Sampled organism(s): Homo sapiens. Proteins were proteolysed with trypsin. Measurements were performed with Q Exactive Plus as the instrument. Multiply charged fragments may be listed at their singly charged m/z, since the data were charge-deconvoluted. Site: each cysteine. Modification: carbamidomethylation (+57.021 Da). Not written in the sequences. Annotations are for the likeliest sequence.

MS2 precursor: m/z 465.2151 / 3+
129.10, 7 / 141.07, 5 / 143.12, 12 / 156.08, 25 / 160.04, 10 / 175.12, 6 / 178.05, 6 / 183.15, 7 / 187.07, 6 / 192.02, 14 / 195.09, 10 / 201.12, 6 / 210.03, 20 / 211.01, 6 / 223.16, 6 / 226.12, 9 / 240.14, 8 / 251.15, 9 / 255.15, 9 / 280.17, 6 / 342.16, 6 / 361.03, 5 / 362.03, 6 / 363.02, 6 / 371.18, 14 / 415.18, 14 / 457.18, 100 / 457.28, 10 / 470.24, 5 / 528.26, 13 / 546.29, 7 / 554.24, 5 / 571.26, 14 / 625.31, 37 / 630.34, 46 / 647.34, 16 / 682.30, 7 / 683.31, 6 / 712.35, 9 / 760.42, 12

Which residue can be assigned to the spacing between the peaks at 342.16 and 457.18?
With a residue mass of 115.03, aspartate (D) matches the gap of 115.02.

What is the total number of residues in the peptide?
12 residues in total.

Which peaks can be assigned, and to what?
457.18,b4
625.31,y5
156.08,y1
371.18,int. PLC
415.18,y3
528.26,y4
195.09,b2
712.35,y6
226.12,int. PQ
255.15,y2
682.30,b6
342.16,b3
554.24,b5
470.24,int. PLCV

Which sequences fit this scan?
HGFDPQSPLCVH 99%

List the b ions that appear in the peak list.
b2, b3, b4, b5 and b6.

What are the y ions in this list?
y1, y2, y3, y4, y5 and y6.